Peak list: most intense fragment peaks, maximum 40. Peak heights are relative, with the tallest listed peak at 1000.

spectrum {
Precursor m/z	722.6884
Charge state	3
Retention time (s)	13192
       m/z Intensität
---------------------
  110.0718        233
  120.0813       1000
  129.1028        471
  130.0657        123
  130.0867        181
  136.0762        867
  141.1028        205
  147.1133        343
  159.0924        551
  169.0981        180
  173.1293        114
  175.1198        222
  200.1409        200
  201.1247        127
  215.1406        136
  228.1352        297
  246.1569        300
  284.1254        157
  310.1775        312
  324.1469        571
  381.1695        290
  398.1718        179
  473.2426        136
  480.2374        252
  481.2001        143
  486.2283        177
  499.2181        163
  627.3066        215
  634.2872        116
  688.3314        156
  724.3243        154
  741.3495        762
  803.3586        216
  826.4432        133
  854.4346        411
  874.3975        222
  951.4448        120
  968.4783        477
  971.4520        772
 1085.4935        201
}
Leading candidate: WHGVFNLNINPADNTYYK
Probability: 0.99
Modified residues: none; Calculated monoisotopic mass: 2165.0330 Da; Precursor error: +4.8 ppm; Neutral mass: 2165.043 Da; Residues whose order the peaks leave open: W1-H2, N14-T15
Labelled peaks:
110.07 immonium H
120.08 immonium F
129.10 y1-H2O
130.09 y1-NH3
136.08 immonium Y
141.10 int. PA-CO
147.11 y1
159.09 immonium W
169.10 int. PA
200.14 int. NL-CO
228.14 int. NL
284.13 int. PAD
310.18 y2
324.15 b2
381.17 b3
398.17 int. NPAD
473.24 y3
480.24 b4
486.23 y8 2+
499.22 int. PADNT
627.31 b5
688.33 y5
724.32 b6-NH3
741.35 b6
803.36 y6
826.44 a7
854.43 b7
874.40 y7
951.44 b8-NH3
968.48 b8
971.45 y8
1085.49 y9

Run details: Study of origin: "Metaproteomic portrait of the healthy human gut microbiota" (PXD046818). Sample details: organism: human gut metagenome; material: feces; clinical group: healthy. The protease used was trypsin. Which instrument and fragmentation? orbitrap and HCD.